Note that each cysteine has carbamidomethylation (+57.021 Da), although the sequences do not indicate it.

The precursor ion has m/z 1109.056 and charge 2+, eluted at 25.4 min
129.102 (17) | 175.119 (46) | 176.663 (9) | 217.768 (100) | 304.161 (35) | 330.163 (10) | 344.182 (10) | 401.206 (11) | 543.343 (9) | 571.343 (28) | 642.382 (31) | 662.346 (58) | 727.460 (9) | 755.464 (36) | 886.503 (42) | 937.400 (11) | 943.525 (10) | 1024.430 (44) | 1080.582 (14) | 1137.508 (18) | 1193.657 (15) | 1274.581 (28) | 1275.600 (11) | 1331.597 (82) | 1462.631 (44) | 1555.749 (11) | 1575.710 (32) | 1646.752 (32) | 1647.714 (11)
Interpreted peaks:
y_1	175.119
y_2	304.161
int. TEV	330.163
int. ITE	344.182
b_5	571.343
b_6	642.382
y_5	662.346
b_7	755.464
b_8	886.503
y_7	937.400
b_9	943.525
y_8	1024.430
b_10	1080.582
y_9	1137.508
b_11	1193.657
y_10	1274.581
y_11	1331.597
y_12	1462.631
b_14	1555.749
y_13	1575.710
y_14	1646.752
Best candidate: KITEVALMGHLSCDTKEER - confident
PTMs: only the fixed ones; Molecular formula: C92H157N27O32S2; Intensity explained: 78%; Backbone bonds with an ion: 11 of 18; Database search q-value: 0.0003; Neutral mass: 2216.097 Da; Order taken from the database: K1-V5, C13-D14, T15-E17

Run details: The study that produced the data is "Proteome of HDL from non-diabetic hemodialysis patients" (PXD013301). The sample originates from Homo sapiens. Recorded for this sample: material: HDL from plasma; clinical group: hemodialysis, non-diabetic. Proteolytic enzyme: trypsin. Acquisition was done on Q Exactive.